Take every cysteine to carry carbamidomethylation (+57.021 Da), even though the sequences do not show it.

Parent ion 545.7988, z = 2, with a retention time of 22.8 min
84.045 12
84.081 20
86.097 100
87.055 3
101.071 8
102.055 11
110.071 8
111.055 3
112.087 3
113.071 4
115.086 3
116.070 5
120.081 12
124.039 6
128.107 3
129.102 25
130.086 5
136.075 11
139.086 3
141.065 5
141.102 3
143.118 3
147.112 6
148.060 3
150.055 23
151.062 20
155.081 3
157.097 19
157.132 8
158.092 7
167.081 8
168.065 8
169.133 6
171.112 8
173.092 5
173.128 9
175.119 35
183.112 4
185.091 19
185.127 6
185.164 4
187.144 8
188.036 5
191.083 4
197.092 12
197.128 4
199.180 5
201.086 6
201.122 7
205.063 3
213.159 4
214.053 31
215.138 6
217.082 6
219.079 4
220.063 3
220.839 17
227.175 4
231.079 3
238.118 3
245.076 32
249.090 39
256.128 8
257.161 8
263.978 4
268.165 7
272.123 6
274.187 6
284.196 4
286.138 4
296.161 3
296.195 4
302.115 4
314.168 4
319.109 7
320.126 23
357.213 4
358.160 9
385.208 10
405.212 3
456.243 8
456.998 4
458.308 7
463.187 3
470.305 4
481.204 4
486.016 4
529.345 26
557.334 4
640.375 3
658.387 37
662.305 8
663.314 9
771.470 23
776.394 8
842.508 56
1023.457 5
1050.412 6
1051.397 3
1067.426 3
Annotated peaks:
175.119: y1 +R
274.187: y2 +V
458.308: y4 +AI
529.345: y5 +A
658.387: y6 +E
771.470: y7 +I
842.508: y8 +A
249.090: b2 +TM[+15.9949]
320.126: b3 +A
158.092: y1-NH3
257.161: y2-NH3
640.375: y6-H2O
185.091: b2-CH4SO
231.079: b2-H2O
256.128: b3-CH4SO
302.115: b3-H2O
272.123: int(EAA)
284.196: int(AIV)
296.161: int(AIE-H2O)
314.168: int(AIE)
385.208: int(AIEA)
84.045: imm. E-H2O
86.097: imm. L/I
102.055: imm. E
112.087: imm. R-NH3
Best match: TM[+15.9949]AIEAAIVR
Match confidence: 99%
Molecular formula: C46H83N13O15S
Cleavages seen: 7 of 9
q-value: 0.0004
Observed mass: 1089.583 Da
Order not fixed by the main ion series: T1-M2, A7-I8

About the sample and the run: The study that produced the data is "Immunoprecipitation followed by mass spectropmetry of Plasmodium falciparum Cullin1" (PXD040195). Sample: Plasmodium falciparum 3D7. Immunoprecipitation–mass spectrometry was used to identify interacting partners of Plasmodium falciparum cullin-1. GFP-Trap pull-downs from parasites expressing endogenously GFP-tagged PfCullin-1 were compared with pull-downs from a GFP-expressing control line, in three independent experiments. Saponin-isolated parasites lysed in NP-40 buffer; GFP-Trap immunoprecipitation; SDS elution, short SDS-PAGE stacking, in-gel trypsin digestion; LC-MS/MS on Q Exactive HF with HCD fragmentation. Sample details: material: parasite lysate (asexual erythrocytic stages); genotype: PfCullin-1 GFP knock-in; treatment: GFP-Trap immunoprecipitation; time: asynchronous culture; medium: RPMI 1640-albumax with human erythrocytes; extract: GFP-Trap eluate, in-gel tryptic digest. The peptides result from digestion with trypsin. Instrument: Q Exactive HF (fragmentation by HCD).